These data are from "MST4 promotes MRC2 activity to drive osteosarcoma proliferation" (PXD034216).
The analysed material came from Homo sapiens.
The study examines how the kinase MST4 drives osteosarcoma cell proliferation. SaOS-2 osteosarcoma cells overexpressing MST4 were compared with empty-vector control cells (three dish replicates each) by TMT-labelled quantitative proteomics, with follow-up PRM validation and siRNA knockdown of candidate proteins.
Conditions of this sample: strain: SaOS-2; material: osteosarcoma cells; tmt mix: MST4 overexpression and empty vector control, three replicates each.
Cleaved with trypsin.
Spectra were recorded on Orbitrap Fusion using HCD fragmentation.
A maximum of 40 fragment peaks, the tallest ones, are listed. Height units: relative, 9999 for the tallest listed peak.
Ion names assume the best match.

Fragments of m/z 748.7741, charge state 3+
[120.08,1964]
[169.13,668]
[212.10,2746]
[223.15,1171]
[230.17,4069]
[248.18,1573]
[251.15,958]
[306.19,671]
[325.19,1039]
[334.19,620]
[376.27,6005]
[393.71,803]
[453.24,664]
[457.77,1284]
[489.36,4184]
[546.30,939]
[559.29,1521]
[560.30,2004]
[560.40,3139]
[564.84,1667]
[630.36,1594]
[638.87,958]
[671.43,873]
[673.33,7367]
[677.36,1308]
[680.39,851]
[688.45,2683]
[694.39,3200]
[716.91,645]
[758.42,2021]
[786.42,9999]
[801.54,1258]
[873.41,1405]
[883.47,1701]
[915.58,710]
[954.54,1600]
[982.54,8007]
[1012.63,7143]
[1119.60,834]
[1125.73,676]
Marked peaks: 376.27 [y1 +K[TMT6plex]]; 489.36 [y2 +L]; 560.40 [y3 +A]; 688.45 [y4 +Q]; 801.54 [y5 +I]; 915.58 [y6 +N]; 1012.63 [y7 +P]; 1125.73 [y8 +L]; 559.29 [b3 +[TMT6plex]-EAE]; 673.33 [b4 +N]; 786.42 [b5 +I]; 883.47 [b6 +P]; 982.54 [b7 +V]; 1119.60 [b8 +H]; 560.30 [b8(2+)]; 671.43 [y4-NH3]; 758.42 [a5]; 954.54 [a7]; 212.10 [internal-PN]; 223.15 [internal-HL-CO]; 251.15 [internal-HL]; 325.19 [internal-NIP]; 334.19 [internal-PVH]; 453.24 [internal-PNIQ]; 230.17 [cleaved tag]
Ranked matches:
#1 [TMT6plex]-EAENIPVHLPNIQALK[TMT6plex], 99%
Chemical formula: C96[13C]8H172N24[15N]2O28; Precursor mass error: -1.7 ppm; Matched intensity: 79%; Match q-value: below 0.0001; Source protein: Lysine-specific demethylase 5C (KDM5C, P41229); Protein positions: 1008-1023; Species: Homo sapiens; Neutral mass: 2243.300 Da; Order taken from the database: E1-E3